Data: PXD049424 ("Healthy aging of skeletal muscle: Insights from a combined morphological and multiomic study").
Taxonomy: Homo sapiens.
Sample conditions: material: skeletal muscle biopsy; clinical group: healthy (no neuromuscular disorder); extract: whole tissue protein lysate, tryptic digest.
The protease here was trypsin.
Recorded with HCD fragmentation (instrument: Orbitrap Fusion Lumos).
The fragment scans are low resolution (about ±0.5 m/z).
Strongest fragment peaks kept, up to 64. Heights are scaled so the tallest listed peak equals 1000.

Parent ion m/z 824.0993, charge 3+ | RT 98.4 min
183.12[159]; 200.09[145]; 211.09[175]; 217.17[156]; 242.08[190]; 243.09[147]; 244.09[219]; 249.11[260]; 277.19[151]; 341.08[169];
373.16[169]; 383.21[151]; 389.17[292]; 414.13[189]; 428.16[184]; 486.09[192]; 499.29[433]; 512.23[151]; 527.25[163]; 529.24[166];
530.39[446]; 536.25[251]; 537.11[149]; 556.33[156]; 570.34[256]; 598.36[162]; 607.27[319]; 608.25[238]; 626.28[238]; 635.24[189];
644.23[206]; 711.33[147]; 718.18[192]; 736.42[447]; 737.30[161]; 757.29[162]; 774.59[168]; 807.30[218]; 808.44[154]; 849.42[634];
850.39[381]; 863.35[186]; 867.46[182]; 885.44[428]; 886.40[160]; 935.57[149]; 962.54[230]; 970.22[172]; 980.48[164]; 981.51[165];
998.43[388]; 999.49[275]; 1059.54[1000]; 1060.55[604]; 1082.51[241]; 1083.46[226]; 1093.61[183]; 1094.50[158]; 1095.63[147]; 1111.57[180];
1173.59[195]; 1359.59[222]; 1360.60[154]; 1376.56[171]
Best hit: IQGTLEDQIIS[Formyl]ANPLLEAFGNAK
Confidence in the match: strong
Modified residues: formylation on S11 | Chemical formula: C109H176N28O37 | Monoisotopic mass: 2469.2751 Da | Error: +0.4 ppm | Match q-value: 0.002 | Protein match: Myosin-2 (MYH2, Q9UKX2) | Organism: Homo sapiens | Observed mass: 2469.276 Da
Annotated peaks: 200.09 y2-H2O+ | 242.08 b2+ | 383.21 b4-NH3+ | 389.17 y4+ | 530.39 y10++ | 536.25 y5+ | 607.27 y6+ | 736.42 y7+ | 737.30 y7+ 13C | 757.29 b7+ | 849.42 y8+ | 850.39 y8+ 13C | 885.44 b8+ | 886.40 b8+ 13C | 962.54 y9+ | 980.48 b9-H2O+ | 998.43 b9+ | 999.49 b9+ 13C | 1059.54 y10+ | 1060.55 y10+ 13C | 1093.61 b10-H2O+ | 1111.57 b10+ | 1173.59 y11+ | 1359.59 y13+ | 1360.60 y13+ 13C